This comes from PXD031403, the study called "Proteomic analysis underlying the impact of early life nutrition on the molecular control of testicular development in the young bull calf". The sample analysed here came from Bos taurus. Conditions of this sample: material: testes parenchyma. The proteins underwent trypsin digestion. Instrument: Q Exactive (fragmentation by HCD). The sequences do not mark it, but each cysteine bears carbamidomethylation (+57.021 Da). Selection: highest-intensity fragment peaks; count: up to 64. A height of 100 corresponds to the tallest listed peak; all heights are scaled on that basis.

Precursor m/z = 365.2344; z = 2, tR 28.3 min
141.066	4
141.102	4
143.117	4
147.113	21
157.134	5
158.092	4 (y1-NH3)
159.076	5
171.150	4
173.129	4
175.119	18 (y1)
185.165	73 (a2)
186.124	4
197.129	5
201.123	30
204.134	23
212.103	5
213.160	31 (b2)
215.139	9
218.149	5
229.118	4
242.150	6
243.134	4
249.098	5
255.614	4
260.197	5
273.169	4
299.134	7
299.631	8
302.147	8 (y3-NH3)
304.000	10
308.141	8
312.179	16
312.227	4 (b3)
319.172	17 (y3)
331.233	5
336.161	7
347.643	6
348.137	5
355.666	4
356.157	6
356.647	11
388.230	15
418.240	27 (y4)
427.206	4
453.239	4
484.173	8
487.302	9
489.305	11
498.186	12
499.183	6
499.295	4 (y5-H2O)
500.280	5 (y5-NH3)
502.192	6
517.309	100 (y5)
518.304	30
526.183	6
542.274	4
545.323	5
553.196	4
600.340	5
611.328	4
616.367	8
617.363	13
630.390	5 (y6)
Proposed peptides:
* VIVVGSR | 0.98
Intensity explained: 42%
Organism: Bos taurus
Observed mass: 728.454 Da
Residues the ladder does not order: G5-S6